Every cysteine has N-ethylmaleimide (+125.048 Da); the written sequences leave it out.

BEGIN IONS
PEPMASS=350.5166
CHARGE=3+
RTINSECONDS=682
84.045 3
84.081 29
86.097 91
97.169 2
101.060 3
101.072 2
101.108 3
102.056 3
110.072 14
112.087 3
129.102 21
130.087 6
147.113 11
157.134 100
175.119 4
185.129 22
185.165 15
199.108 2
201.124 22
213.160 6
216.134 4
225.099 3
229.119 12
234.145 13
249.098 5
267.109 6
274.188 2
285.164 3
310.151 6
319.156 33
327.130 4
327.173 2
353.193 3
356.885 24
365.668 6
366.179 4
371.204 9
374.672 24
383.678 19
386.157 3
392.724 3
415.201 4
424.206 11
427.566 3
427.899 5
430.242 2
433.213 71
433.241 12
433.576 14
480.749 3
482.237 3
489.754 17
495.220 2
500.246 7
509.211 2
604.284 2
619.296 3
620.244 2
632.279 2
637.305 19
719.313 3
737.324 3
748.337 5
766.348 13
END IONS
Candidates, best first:
1) ALVEHEHSK 99%
Mods: none | Chemical formula: C45H72N14O15 | Calculated mass: 1048.5302 Da | Error: -2.1 ppm | Share of listed intensity explained: 84% | Bond coverage: 8 of 8 | Observed mass: 1048.528 Da | Order taken from the database: none
Ion assignments: [(157.134, "a2"), (86.097, "Imm-L/I"), (433.213, "y7 2+"), (319.156, "y5 2+"), (84.081, "Imm-K-NH3"), (374.672, "y6-H2O 2+"), (201.124, "internal VE-CO"), (185.129, "b2"), (129.102, "y1-H2O"), (637.305, "y5"), (383.678, "y6 2+"), (489.754, "y8 2+"), (185.165, "internal LV-CO"), (110.072, "Imm-H"), (234.145, "y2"), (766.348, "y6"), (229.119, "internal VE"), (424.206, "y7-H2O 2+"), (147.113, "y1"), (371.204, "y3"), (500.246, "y4"), (213.160, "internal LV"), (267.109, "internal EH"), (130.087, "y1-NH3"), (310.151, "y5-H2O 2+"), (249.098, "internal EH-H2O"), (748.337, "y6-H2O"), (366.179, "internal VEH"), (216.134, "y2-H2O"), (225.099, "internal HS"), (102.056, "Imm-E"), (353.193, "y3-H2O"), (482.237, "y4-H2O"), (480.749, "y8-H2O 2+"), (84.045, "Imm-E-H2O"), (101.108, "Imm-K"), (619.296, "y5-H2O"), (495.220, "internal VEHE")]

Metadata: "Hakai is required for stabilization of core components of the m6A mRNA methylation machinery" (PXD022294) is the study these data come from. Derived from Drosophila melanogaster. Sample details: strain: S2R+; material: cells; genotype: control knockdown (lacZ dsRNA). Cleaved with trypsin. These are HCD spectra acquired on Q Exactive Plus.